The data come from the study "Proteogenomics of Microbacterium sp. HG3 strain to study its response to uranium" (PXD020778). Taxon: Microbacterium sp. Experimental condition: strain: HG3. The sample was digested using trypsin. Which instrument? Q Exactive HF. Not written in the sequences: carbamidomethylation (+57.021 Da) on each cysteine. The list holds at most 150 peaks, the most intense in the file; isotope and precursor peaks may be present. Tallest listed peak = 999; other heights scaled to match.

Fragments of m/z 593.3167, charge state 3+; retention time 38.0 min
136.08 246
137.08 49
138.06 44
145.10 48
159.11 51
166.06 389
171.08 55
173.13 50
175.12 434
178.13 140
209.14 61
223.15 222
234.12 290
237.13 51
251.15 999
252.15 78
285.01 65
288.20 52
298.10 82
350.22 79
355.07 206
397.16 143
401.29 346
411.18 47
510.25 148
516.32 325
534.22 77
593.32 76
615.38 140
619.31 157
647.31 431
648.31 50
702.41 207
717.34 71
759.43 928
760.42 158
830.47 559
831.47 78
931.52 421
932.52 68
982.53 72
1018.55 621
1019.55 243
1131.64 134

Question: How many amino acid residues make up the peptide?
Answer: 16 residues in total.

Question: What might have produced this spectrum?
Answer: LHVCHLSTAGSVDIIR, 99%

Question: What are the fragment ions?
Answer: 175.12: y1; 209.14: internal HV-CO; 223.15: a2; 237.13: internal HV; 251.15: b2; 252.15: b2 iso1; 288.20: y2; 298.10: internal CH; 350.22: b3; 397.16: internal HVC; 401.29: y3; 411.18: internal CHL; 510.25: b4; 516.32: y4; 534.22: internal HVCH; 615.38: y5; 647.31: b5; 648.31: b5 iso1; 702.41: y6; 759.43: y7; 830.47: y8; 831.47: y8 iso1; 931.52: y9; 932.52: y9 iso1; 1018.55: y10; 1019.55: y10 iso1; 1131.64: y11

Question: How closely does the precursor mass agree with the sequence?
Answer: The theoretical m/z is 593.3174, which gives an error of -1.2 ppm.

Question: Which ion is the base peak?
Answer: The peak at m/z 251.15 is b2: the first 2 residues (LH), charge 1+.